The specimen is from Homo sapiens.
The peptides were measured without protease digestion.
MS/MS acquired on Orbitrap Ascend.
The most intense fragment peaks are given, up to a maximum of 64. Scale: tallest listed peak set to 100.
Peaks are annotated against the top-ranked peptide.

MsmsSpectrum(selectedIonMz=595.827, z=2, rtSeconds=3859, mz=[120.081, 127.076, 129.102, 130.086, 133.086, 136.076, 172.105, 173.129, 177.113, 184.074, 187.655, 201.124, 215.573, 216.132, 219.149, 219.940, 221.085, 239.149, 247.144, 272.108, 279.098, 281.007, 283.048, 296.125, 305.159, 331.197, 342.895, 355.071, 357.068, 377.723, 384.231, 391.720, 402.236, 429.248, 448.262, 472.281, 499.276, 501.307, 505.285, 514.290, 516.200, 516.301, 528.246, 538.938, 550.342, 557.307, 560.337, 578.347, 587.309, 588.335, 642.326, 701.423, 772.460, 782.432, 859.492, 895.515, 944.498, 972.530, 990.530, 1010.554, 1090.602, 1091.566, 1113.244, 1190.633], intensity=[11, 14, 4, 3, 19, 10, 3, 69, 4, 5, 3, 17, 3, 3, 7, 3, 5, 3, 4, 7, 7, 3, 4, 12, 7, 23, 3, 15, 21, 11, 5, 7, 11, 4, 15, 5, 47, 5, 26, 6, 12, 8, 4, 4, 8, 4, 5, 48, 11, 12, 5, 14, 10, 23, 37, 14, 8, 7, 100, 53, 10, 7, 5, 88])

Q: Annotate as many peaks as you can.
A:
ion	m/z
y1-H2O	129.102
y1-NH3	130.086
a2	173.129
b2	201.124
y2-H2O	216.132
y3	331.197
y8-H2O^2+	377.723
y4-H2O	384.231
y4	402.236
y5	501.307
precursor-NH3^2+	587.309
y6	588.335
y7	701.423
y8	772.460
y9	859.492
y10-H2O	972.530
y10	990.530

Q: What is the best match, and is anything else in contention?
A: TVMSALSVAPSK
Chance of being right: 99%